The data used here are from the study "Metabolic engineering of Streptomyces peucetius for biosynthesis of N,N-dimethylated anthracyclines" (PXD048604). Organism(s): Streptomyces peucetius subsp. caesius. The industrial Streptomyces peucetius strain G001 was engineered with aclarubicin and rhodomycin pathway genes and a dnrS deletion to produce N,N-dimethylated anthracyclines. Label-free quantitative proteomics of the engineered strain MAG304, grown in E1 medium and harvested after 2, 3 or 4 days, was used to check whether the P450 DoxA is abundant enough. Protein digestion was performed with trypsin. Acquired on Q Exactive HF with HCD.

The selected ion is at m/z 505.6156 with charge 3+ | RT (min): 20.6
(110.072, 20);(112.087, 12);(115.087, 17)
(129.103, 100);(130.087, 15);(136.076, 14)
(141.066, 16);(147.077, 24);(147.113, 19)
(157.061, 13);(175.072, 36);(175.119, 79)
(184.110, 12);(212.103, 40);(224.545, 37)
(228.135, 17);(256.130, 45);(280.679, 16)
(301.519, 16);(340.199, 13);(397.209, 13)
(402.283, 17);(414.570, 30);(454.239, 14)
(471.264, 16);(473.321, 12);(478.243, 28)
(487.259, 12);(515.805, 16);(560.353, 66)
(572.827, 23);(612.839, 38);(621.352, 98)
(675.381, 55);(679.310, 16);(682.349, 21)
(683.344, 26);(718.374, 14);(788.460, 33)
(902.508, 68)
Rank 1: SSVPNKNIDSAVKR (confident)
Mods: none
Elemental formula: C63H111N21O22
Calculated mass: 1513.8213 Da
Observed mass: 1513.825 Da
Stretches of unproven order: V12-K13
Explained peaks:
175.119	y(1)
402.283	y(3)
473.321	y(4)
560.353	y(5)
280.679	y(5)++
675.381	y(6)
788.460	y(7)
902.508	y(8)
515.805	y(9)++
572.827	y(10)++
621.352	y(11)++
414.570	y(11)+++
175.072	b(2)
478.243	b(9)++
612.839	y(11)-NH3++
157.061	b(2)-H2O
256.130	b(3)-H2O
147.077	a(2)
184.110	internal-PN-CO
212.103	internal-PN
228.135	internal-NI
340.199	internal-PNK
454.239	internal-PNKN
682.349	internal-PNKNID
112.087	immonium R-NH3